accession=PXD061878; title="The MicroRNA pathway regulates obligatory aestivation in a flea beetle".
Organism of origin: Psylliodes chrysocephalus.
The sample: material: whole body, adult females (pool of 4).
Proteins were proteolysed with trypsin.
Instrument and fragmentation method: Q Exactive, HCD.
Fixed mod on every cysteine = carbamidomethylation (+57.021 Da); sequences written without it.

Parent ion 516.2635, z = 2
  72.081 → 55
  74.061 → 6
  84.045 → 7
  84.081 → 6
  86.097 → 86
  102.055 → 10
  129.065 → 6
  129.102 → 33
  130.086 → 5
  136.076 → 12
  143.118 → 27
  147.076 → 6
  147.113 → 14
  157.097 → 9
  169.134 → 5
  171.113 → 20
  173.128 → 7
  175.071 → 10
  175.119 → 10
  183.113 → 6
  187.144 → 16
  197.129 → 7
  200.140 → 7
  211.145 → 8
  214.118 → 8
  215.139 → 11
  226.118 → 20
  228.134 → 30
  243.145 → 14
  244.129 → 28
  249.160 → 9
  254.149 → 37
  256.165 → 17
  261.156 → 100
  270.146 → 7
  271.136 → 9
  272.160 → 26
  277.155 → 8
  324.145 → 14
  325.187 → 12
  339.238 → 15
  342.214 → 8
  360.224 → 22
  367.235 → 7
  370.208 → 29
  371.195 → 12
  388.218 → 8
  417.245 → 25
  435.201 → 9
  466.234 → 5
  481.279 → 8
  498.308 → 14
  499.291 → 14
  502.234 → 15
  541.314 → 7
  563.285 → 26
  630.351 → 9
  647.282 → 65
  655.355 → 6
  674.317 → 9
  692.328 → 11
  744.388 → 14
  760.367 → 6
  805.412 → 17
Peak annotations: 147.113 y1+, 435.201 y3+, 647.282 y5+, 324.145 y5++, 760.367 y6+, 171.113 b2+, 272.160 b3+, 129.102 y1-H2O+, 130.086 y1-NH3+, 254.149 b3-H2O+, 367.235 b4-H2O+, 143.118 a2+, 74.061 imm(T), 84.045 imm(Q-NH3), 84.081 imm(K-NH3), 86.097 imm(L/I)
Shortlist:
1) GLTIPDCQK | 99%
PTMs: only the fixed ones; Monoisotopic mass: 1030.5117 Da; Backbone bonds with an ion: 5 of 8; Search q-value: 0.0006; Precursor neutral mass: 1030.512 Da; Order not shown by the fragments: G1-L2, P5-D6, C7-Q8
Another precursor seems to contribute: AGVLEPTMSK, charge 2, m/z 516.77; its peaks: 129.065 b2+, 228.134 b3+, 466.234 y4+, 563.285 y5+, 692.328 y6+, 805.412 y7+